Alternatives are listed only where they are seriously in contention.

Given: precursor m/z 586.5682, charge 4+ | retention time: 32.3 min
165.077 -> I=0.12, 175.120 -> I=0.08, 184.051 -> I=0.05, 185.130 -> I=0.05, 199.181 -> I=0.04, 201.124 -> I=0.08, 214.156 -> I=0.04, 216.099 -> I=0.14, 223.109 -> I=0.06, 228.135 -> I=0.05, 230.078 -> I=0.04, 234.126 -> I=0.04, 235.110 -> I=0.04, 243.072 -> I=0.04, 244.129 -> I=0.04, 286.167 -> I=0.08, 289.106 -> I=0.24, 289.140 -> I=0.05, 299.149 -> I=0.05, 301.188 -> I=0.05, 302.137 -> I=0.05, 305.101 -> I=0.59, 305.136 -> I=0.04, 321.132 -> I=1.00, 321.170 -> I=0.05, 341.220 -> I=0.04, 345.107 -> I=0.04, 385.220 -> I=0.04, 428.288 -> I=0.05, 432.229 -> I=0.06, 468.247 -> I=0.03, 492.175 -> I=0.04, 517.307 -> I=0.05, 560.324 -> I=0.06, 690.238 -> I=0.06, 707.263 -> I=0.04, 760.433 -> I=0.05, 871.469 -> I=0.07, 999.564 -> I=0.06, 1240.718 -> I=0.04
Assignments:
b2	216.099
y8	871.469
y9	999.564
b6-NH3	690.238
y4	432.229
y5	560.324
y3	301.188
b6	707.263
y11	1240.718
Leading candidate: TNFDNDIALVQLKDPVKMGPK
Posterior probability: 0.90
Modified residues: none
Elemental formula: C104H171N27O32S
Calculated monoisotopic mass: 2342.2304 Da
Bond coverage: 8 of 20
Precursor neutral mass: 2342.244 Da
Order not fixed by the main ion series: T1-N2, F3-D6, I7-V10, Q11-L12, D14-V16, G19-K21

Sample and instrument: The sample comes from Mus musculus. The study characterises proteins bound to LINE-1 ORF1p in testes of piRNA-deficient Maelstrom null mice, where ORF1p forms cytoplasmic aggregates in spermatocytes. Anti-ORF1p co-immunoprecipitations were compared with beads-only and IgG isotype controls in two independent experiments. The design also includes higher-stringency washes (300 mM KCl) and RNase treatment of extracts before immunoprecipitation. Sample details: strain: C57BL/6; material: testis extract; genotype: Mael knockout; time: 3 months of age; treatment: anti-ORF1p immunoprecipitation; rnase treatment: none. The peptides come from proteins digested with trypsin. Instrument = Q Exactive; fragmentation = HCD.